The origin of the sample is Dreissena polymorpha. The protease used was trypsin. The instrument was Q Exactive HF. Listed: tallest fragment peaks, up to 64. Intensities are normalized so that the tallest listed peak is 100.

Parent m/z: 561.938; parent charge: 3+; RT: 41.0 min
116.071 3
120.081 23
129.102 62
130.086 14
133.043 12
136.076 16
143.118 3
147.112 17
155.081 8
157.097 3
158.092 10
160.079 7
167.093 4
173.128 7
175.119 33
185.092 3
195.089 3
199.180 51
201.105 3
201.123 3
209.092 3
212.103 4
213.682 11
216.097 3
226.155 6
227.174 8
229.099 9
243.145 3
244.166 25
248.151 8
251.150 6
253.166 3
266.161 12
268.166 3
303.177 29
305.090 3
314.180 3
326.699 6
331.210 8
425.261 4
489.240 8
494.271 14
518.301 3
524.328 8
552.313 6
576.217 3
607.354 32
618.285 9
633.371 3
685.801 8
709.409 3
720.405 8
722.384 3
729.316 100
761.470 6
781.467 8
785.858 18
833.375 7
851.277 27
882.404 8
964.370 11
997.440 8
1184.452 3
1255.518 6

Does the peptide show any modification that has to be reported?
Yes, the peptide carries carbamidomethylation on C5 and carbamidomethylation on C8.

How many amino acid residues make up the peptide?
Number of residues: 14.

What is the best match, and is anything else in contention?
* IISGC(cam)RDC(cam)DIYGVR (confidence 99%)

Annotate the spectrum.
129.102 [GV-CO internal], 133.043 [immonium C(cam)], 136.076 [immonium Y], 157.097 [GV internal], 158.092 [y1-NH3], 173.128 [IS-CO internal], 175.119 [y1], 199.180 [a2], 201.123 [IS internal], 227.174 [b2], 305.090 [SGC(cam) internal], 314.180 [y3-NH3], 331.210 [y3], 494.271 [y4], 607.354 [y5], 685.801 [y11^2+], 722.384 [y6], 729.316 [y12^2+], 785.858 [y13^2+], 997.440 [y8]